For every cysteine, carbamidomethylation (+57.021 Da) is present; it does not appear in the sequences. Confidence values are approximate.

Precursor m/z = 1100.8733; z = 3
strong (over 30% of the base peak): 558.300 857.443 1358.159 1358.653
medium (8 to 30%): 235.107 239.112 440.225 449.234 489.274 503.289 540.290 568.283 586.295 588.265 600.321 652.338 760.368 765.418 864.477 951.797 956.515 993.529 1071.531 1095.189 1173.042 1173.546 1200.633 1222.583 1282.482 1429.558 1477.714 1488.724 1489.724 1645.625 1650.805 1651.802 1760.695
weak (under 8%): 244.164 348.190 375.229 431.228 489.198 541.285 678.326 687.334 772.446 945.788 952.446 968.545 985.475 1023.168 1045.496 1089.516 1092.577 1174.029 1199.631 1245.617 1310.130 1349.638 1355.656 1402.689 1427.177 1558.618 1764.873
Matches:
- SFITHPEFDVVTYLYSSDKDVPQETNLR, 99%
PTMs: none
Precursor mass error: -0.2 ppm
Explained intensity: 53%
Backbone bonds with an ion: 14 of 27
Protein: Thioredoxin domain-containing protein (TRIADDRAFT_60230, B3S7N1)
Measured neutral mass: 3299.598 Da
Order not shown by the fragments: S1-F2, P6-V10, V11-T12, S16-D18, P22-E24, T25-R28
Peak identities:
mz,ion
235.107,b2
239.112,TH internal
348.190,b3
431.228,b4-H2O
449.234,b4
489.198,PEFD internal
503.289,y4
558.300,a5
568.283,b5-H2O
586.295,b5
588.265,PEFDV internal
600.321,y10(2+)
678.326,b12-H2O(2+)
687.334,b12(2+)
857.443,y7
956.515,y8
1071.531,y9
1095.189,p-NH3(3+)
1173.042,b20(2+)
1173.546,b10
1199.631,y10
1200.633,y10+i
1222.583,b21(2+)
1349.638,y23-NH3(2+)
1355.656,b12-H2O
1358.159,y23(2+)
1488.724,y13
1489.724,y13+i
1650.805,p(2+)
1651.802,y14
1764.873,y15

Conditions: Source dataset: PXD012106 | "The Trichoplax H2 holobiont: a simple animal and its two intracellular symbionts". This one is from Trichoplax sp. H2. Sample details: material: whole animals. Proteins were subjected to digestion with trypsin. Run on Q Exactive, fragmented with HCD.